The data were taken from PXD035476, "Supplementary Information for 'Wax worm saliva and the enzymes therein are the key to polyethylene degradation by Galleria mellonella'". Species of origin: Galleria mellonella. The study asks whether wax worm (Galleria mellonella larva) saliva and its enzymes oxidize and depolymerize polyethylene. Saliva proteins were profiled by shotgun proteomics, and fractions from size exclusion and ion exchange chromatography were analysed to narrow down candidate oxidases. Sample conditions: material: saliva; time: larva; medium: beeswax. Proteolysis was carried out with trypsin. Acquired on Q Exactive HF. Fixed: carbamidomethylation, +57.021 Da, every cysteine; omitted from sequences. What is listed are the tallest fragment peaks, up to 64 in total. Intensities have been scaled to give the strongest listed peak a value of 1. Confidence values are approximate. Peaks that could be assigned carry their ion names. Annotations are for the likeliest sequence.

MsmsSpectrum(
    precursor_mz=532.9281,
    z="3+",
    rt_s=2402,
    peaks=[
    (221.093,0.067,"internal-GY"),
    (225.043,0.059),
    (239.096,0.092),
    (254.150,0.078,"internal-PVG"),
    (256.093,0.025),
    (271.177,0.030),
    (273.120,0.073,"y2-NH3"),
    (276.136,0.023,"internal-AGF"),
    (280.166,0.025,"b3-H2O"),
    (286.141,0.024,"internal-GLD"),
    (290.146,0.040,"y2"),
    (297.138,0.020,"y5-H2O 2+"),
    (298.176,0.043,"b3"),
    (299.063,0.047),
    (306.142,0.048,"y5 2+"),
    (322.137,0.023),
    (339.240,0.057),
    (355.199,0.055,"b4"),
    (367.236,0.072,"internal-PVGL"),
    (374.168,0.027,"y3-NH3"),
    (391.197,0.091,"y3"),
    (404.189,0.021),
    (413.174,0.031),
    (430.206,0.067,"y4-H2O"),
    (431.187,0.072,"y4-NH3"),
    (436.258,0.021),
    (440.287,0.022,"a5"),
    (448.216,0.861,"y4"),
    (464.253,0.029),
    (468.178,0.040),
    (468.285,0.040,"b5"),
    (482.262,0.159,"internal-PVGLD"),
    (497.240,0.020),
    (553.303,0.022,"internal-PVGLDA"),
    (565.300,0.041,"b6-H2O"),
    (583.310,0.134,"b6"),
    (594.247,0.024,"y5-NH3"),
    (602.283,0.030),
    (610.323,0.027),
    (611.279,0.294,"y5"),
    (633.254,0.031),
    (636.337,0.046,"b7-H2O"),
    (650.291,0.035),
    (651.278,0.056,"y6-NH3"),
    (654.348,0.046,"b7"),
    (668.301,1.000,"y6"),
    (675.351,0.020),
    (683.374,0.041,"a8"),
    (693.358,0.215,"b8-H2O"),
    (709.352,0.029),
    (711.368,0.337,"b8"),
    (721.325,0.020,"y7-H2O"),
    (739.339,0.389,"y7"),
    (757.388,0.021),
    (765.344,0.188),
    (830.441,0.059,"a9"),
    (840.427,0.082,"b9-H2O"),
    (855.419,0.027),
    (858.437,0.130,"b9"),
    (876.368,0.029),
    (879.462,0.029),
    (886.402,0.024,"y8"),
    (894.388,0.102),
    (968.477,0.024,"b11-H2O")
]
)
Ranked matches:
1) TPVGLDAGFAGYGTDR (99%)
Chemical formula: C70H105N19O24; Mass error: +2.8 ppm; Cleavages seen: 12 of 15; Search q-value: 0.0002